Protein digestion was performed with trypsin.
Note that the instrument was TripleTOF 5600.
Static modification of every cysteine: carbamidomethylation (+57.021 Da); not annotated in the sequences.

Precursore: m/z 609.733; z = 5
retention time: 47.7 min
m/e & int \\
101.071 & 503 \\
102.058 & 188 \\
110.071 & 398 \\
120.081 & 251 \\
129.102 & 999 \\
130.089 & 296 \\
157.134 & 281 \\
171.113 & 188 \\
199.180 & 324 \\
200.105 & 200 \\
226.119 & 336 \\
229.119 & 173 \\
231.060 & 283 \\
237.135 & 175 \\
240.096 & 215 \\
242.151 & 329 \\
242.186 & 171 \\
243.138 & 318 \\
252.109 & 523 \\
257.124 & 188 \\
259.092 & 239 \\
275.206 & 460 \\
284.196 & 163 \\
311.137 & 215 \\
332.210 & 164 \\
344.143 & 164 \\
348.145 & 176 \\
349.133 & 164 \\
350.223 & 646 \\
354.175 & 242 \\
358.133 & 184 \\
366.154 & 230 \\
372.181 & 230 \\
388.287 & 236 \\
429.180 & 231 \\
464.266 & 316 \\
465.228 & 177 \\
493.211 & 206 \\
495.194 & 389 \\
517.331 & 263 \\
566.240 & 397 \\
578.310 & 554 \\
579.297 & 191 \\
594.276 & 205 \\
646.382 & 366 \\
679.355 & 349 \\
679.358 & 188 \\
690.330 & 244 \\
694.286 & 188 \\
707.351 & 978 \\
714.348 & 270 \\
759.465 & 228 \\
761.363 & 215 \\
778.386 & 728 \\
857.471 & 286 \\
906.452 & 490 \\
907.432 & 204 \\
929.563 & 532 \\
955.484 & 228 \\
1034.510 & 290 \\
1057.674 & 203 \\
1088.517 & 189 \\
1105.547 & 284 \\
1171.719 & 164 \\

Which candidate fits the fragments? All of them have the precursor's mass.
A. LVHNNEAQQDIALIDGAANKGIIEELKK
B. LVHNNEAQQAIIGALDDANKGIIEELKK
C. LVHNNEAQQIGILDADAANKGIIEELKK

Option: B; peptide: LVHNNEAQQAIIGALDDANKGIIEELKK. Matched b and y ions stand at 16 for A, 18 for B and 16 for C.

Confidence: 0.99
What each peak is:
275.21	y2 +KK
388.29	y3 +L
517.33	y4 +E
646.38	y5 +E
759.47	y6 +I
929.56	y8 +GI
1057.67	y9 +K
1171.72	y10 +N
857.47	y16++
350.22	b3 +LVH
464.27	b4 +N
578.31	b5 +N
707.35	b6 +E
354.18	b6++
778.39	b7 +A
906.45	b8 +Q
1034.51	b9 +Q
1105.55	b10 +A
129.10	y1-H2O
130.09	y1-NH3
332.21	b3-H2O
690.33	b6-NH3
761.36	b7-NH3
1088.52	b10-NH3
679.36	a6
171.11	internal IG
200.11	internal AQ
229.12	internal LD
231.06	internal DD
237.14	internal VH
242.15	internal IGA
242.19	internal LK
252.11	internal HN
257.12	internal QQ
259.09	internal EE
284.20	internal IIG
366.15	internal HNN
372.18	internal IEE
495.19	internal HNNE
101.07	immonium Q
110.07	immonium H